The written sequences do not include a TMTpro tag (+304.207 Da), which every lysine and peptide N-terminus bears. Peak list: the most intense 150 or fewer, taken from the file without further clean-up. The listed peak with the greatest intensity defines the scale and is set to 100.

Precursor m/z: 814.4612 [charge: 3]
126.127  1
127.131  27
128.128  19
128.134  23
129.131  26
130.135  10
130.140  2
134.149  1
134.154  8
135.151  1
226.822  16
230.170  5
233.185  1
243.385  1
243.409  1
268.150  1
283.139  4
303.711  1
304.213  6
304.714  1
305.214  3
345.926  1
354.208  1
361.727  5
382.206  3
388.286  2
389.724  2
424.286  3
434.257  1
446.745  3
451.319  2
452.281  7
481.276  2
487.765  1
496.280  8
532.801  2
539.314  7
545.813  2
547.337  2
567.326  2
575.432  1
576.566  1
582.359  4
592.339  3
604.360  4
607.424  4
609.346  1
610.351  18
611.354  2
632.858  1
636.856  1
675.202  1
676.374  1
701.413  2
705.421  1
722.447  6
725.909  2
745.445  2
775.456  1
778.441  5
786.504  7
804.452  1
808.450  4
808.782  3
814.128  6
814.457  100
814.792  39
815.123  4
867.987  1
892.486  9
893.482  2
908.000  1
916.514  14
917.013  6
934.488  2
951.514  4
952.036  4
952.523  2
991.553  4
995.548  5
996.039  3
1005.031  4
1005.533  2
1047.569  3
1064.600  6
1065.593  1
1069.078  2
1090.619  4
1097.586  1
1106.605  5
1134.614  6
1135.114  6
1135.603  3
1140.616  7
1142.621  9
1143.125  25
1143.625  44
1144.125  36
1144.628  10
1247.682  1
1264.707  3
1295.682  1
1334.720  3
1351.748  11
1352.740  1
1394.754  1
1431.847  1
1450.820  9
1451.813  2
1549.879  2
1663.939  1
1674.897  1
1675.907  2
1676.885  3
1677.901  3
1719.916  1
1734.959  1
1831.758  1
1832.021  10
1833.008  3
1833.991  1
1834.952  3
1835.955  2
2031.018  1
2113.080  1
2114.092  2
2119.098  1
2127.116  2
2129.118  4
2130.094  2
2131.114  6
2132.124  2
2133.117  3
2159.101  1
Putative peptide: FSAPANVVSSILNDDRK - secure, 99%
Modified residues: only the fixed ones
Chemical formula: C95[13C]14H179N25[15N]4O33
Precursor error: +1.9 ppm
Matched intensity: 62%
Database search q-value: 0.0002
Residues whose order the peaks leave open: S10-I11, N13-D14
Ions assigned: 126.13 = tag reporter, 127.13 = tag reporter, 128.13 = tag reporter, 128.13 = tag reporter, 129.13 = tag reporter, 130.14 = tag reporter, 130.14 = tag reporter, 134.15 = tag reporter, 134.15 = tag reporter, 135.15 = tag reporter, 283.14 = int. PAN, 304.21 = y2(2+), 304.71 = y2(2+) 13C, 305.21 = cleaved tag, 361.73 = y3(2+), 382.21 = int. PANV, 424.29 = a1, 451.32 = y1, 452.28 = b1, 481.28 = int. PANVV, 532.80 = y6(2+), 539.31 = b2, 582.36 = a3, 592.34 = b3-H2O, 607.42 = y2, 610.35 = b3, 611.35 = b3 13C, 632.86 = y8(2+), 676.37 = y9(2+), 705.42 = y3-NH3, 722.45 = y3, 725.91 = y10(2+), 775.46 = y11(2+), 778.44 = b5, 808.45 = precursor-H2O(3+), 808.78 = precursor-H2O(3+) 13C, 814.46 = precursor(3+), 814.79 = precursor(3+) 13C, 815.12 = precursor(3+) 13C2, 867.99 = y13(2+), 892.49 = b6, 893.48 = b6 13C, 908.00 = y14-NH3(2+), 916.51 = y14(2+), 917.01 = y14(2+) 13C, 934.49 = y5-NH3, 951.51 = y5, 952.04 = y15(2+), 952.52 = y5 13C, 991.55 = b7, 995.55 = y16(2+), 1047.57 = y6-NH3, 1064.60 = y6, 1090.62 = b8, 1334.72 = y9-NH3, 1351.75 = y9, 1352.74 = y9 13C, 1450.82 = y10, 1451.81 = y10 13C, 1549.88 = y11, 1663.94 = y12, 1719.92 = b14, 1734.96 = y13, 1832.02 = y14, 1834.95 = b15, 1835.96 = b15 13C

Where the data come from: Proteins were cut into peptides with trypsin. Instrument: Orbitrap Fusion Lumos.